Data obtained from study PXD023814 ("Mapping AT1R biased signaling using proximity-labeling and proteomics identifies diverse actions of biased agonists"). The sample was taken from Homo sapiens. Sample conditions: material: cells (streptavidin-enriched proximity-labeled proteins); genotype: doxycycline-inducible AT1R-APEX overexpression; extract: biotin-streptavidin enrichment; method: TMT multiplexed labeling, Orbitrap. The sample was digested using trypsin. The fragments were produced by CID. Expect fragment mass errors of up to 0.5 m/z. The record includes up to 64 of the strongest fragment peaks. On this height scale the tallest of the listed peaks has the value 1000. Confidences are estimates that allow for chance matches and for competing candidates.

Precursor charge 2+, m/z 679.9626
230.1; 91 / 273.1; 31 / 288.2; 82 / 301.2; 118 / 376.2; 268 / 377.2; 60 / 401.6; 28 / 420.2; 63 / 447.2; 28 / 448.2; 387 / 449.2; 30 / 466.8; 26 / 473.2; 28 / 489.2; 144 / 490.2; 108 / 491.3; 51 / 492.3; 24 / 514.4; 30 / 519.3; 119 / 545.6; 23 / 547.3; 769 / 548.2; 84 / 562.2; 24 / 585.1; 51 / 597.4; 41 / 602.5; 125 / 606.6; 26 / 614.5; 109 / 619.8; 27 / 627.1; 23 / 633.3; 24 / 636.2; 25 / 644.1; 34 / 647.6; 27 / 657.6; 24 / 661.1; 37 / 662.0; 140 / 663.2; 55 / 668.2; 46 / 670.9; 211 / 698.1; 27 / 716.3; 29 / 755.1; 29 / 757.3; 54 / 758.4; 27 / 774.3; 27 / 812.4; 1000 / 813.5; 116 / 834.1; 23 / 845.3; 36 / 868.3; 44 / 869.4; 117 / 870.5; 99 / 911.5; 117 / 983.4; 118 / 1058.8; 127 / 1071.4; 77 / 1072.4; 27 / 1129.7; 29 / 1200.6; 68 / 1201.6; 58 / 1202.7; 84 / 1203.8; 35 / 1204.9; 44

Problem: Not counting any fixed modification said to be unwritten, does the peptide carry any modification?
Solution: Modified: yes (a TMT 6/10/11-plex tag on the N-terminus and a TMT 6/10/11-plex tag on K8).

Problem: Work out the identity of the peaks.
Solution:
y5	812.4
b3	547.3
b2	448.2
y1	376.2
precursor-H2O^2	670.9
y2	489.2
y7	1058.8
y3	602.5
a3	519.3
b1	301.2
b7	983.4
y6	911.5
y5 13C	813.5
b3 13C	548.2
a2	420.2
y1 13C	377.2
b5	757.3
b4	644.1
a1	273.1
b2 13C	449.2
b5 13C	758.4

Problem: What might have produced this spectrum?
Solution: [TMT6plex]-AFVPLLLK[TMT6plex]
Posterior probability: 99%

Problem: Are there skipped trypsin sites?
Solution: No, none.

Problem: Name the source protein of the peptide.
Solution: Condensin complex subunit 1 (NCAPD2, Q15021), residues 1013 to 1020.

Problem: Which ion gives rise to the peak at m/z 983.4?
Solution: Identity of m/z 983.4: b7 - the first 7 residues (AFVPLLL), charge 1+.